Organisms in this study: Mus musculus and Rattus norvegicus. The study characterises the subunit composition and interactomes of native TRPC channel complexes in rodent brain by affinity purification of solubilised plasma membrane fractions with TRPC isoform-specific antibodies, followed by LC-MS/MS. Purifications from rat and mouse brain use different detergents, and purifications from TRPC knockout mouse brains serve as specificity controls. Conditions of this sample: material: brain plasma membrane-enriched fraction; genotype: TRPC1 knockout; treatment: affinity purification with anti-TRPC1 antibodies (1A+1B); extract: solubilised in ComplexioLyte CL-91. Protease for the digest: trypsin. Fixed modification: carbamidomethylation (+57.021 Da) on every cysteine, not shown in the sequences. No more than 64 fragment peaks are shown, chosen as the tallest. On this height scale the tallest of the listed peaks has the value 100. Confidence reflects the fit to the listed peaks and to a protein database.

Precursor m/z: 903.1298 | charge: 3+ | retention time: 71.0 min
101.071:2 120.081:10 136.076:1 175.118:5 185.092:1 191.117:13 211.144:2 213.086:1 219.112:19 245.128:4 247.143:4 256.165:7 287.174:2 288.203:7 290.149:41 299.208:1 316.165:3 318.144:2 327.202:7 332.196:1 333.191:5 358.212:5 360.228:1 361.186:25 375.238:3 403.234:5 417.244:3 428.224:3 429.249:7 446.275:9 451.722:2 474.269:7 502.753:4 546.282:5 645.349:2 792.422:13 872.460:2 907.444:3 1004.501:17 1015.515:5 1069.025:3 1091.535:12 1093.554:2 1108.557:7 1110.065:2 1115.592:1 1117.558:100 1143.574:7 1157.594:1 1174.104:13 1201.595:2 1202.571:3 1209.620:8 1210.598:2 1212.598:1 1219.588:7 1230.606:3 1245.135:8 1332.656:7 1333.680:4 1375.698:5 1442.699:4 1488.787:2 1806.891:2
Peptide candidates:
  AFAALPSSRPVYDIQSPDFVEELR (confidence 99%)
Molecular formula: C123H187N31O38
Precursor error: +0.8 ppm
Cleavages seen: 17 of 23
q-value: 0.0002
Stretches of unproven order: A1-F2, S7-R9, P10-D13
Interpreted peaks: immonium Q at 101.071, immonium F at 120.081, immonium Y at 136.076, y_1 at 175.118, int. PS at 185.092, a_2 at 191.117, int. LP at 211.144, int. PD at 213.086, b_2 at 219.112, int. FV at 247.143, int. AAL at 256.165, y_2 at 288.203, b_3 at 290.149, a_4 at 333.191, b_4 at 361.186, int. FAAL at 403.234, y_3 at 417.244, int. PSSR at 428.224, a_5 at 446.275, b_5 at 474.269, y_8^2+ at 502.753, y_4 at 546.282, y_5 at 645.349, y_6 at 792.422, y_7 at 907.444, y_8 at 1004.501, y_18^2+ at 1069.025, y_9 at 1091.535, y_19-H2O^2+ at 1108.557, y_19^2+ at 1117.558, y_20^2+ at 1174.104, y_10-H2O at 1201.595, y_10-NH3 at 1202.571, y_21^2+ at 1209.620, b_22^2+ at 1210.598, y_10 at 1219.588, y_22^2+ at 1245.135, y_11 at 1332.656, y_11 13C at 1333.680, b_13 at 1375.698, b_14 at 1488.787, y_15 at 1806.891